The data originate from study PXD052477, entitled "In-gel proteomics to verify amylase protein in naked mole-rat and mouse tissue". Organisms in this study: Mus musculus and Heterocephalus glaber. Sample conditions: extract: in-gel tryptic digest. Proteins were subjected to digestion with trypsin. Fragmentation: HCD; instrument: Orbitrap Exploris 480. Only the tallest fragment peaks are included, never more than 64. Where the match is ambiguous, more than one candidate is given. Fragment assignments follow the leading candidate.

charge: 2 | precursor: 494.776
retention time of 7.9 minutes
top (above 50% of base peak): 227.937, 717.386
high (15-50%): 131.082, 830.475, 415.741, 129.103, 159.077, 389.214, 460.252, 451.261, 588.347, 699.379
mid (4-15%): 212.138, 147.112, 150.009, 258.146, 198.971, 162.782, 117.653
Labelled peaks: y1 +K at 147.112 | y3 +NQ at 389.214 | y4 +A at 460.252 | y5 +K at 588.347 | y6 +E at 717.386 | y7 +L at 830.475 | y7++ at 415.741 | y8++ +A at 451.261 | b2 +SA at 159.077 | y1-H2O at 129.103 | y2-NH3 at 258.146 | y6-H2O at 699.379 | a2 at 131.082
Possible peptides: {"SALEKANQK": "very strong"}
Monoisotopic mass: 987.5349 Da; Explained intensity: 69%; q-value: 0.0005; Precursor neutral mass: 987.537 Da; Order not fixed by the main ion series: N7-Q8